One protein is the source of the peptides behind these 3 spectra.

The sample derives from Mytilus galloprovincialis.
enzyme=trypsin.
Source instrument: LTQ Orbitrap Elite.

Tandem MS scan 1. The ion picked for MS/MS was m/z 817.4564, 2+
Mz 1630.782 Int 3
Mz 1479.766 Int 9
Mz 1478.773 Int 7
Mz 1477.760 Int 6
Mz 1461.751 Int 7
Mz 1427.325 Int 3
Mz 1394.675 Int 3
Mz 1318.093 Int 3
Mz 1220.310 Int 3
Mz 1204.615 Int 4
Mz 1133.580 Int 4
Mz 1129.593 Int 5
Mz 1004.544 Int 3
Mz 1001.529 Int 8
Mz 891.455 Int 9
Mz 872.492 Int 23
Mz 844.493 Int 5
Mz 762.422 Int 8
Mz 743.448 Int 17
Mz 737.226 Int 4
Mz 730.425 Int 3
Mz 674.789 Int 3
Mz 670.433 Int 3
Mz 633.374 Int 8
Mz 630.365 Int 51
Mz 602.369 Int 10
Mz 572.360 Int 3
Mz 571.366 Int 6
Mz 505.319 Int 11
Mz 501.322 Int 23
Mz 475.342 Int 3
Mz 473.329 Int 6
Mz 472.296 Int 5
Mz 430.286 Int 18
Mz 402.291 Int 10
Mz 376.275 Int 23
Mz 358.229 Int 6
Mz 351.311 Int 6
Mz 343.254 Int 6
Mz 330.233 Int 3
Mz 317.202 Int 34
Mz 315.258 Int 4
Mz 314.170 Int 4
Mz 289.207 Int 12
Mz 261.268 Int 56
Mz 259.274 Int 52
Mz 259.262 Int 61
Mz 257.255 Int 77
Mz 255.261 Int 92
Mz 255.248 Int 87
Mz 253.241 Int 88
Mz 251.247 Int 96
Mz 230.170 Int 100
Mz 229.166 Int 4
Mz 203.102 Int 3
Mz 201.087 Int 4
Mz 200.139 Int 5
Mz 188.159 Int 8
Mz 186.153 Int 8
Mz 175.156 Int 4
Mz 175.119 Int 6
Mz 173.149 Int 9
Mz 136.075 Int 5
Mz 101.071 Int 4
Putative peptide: (+229.16)-SLAEIEEQEK(+229.16) (99%)
Fragment assignments: y1 +K(+229.16) at 376.275, y2 +E at 505.319, y3 +Q at 633.374, y4 +E at 762.422, y5 +E at 891.455, y6 +I at 1004.544, y7 +E at 1133.580, y8 +A at 1204.615, b1 +(+229.16)-S at 317.202, b2 +L at 430.286, b3 +A at 501.322, b4 +E at 630.365, b5 +I at 743.448, b6 +E at 872.492, b7 +E at 1001.529, b8 +Q at 1129.593, a1 at 289.207, a2 at 402.291, a3 at 473.329, a4 at 602.369, a6 at 844.493, internal LAE at 314.170, imm. Q at 101.071, whole tag at 230.170

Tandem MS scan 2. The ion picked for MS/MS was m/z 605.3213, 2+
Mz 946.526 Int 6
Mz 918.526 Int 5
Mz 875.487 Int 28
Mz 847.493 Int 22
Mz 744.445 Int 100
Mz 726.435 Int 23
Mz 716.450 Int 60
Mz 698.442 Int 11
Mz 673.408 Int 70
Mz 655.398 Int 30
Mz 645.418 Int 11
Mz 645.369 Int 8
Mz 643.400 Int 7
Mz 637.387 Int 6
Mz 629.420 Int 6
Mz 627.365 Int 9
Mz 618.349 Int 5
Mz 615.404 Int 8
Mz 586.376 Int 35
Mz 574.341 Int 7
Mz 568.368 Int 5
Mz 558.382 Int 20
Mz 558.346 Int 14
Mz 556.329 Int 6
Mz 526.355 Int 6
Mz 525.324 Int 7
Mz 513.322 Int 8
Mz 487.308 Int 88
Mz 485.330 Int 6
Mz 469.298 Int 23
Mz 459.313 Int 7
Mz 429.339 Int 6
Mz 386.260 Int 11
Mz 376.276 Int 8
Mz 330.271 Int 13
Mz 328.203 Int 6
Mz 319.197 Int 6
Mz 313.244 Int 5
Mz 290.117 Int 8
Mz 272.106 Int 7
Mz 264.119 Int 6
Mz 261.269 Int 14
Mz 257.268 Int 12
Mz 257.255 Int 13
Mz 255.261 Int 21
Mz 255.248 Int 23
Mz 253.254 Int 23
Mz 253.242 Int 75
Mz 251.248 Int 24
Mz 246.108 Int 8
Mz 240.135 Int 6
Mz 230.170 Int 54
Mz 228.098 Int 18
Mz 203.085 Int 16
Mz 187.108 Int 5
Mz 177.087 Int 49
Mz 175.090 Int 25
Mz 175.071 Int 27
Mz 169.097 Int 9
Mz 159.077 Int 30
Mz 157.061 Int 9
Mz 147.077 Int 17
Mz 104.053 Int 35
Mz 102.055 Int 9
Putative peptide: EK(+229.16)VSAMASSA (99%)
Fragment assignments: y2 +SA at 177.087, y3 +S at 264.119, b2 +EK(+229.16) at 487.308, b3 +V at 586.376, b4 +S at 673.408, b5 +A at 744.445, b6 +M at 875.487, b7 +A at 946.526, y2-H2O at 159.077, y3-H2O at 246.108, b2-H2O at 469.298, b3-H2O at 568.368, b4-H2O at 655.398, b5-H2O at 726.435, a1 at 102.055, a2 at 459.313, a3 at 558.382, a5 at 716.450, a6 at 847.493, a7 at 918.526, internal SS-CO at 147.077, internal SS-H2O at 157.061, internal VS-H2O at 169.097, internal SS at 175.071, internal AM-CO at 175.090, internal VS at 187.108, internal AM at 203.085, internal SAM-H2O at 272.106, internal SAM at 290.117, internal K(+229.16)VSA at 615.404, imm. M at 104.053, whole tag at 230.170

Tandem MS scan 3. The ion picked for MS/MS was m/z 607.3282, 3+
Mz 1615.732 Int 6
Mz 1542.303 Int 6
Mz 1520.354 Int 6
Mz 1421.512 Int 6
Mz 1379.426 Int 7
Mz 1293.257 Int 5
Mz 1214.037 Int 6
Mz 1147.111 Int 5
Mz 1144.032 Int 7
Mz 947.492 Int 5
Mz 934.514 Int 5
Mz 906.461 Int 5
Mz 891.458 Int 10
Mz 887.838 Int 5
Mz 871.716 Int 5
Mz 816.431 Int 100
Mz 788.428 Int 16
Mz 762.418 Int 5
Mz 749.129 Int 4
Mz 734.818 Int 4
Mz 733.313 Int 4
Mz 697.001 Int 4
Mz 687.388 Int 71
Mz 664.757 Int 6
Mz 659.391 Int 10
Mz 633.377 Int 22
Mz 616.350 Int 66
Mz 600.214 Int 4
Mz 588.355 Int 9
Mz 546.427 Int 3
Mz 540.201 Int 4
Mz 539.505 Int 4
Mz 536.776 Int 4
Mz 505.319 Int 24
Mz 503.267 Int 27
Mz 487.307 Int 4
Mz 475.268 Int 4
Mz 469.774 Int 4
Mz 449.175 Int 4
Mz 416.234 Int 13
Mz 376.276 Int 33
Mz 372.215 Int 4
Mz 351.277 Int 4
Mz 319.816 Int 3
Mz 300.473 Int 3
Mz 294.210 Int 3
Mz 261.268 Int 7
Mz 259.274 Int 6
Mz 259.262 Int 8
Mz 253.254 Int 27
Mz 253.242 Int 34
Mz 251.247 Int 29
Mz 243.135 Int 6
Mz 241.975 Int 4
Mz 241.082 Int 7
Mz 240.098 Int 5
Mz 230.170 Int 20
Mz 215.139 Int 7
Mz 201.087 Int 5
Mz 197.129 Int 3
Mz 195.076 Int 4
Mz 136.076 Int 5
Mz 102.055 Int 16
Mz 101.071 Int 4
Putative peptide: (+229.16)-ADSLAEIEEQEK(+229.16) (99%)
Fragment assignments: y1 +K(+229.16) at 376.276, y2 +E at 505.319, y3 +Q at 633.377, y4 +E at 762.418, y5 +E at 891.458, b2 +(+229.16)-AD at 416.234, b3 +S at 503.267, b4 +L at 616.350, b5 +A at 687.388, b6 +E at 816.431, y2-H2O at 487.307, a3 at 475.268, a4 at 588.355, a5 at 659.391, internal AE at 201.087, internal EI-CO at 215.139, internal EI at 243.135, imm. Q at 101.071, imm. E at 102.055, whole tag at 230.170

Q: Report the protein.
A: ZP domain-containing protein (MGAL_10B089244, A0A8B6GJD2).

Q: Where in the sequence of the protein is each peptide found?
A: ADSLAEIEEQEK (314-325), SLAEIEEQEK (316-325), EKVSAMASSA (395-404).

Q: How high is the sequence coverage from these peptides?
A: 5% (22 of 404 residues).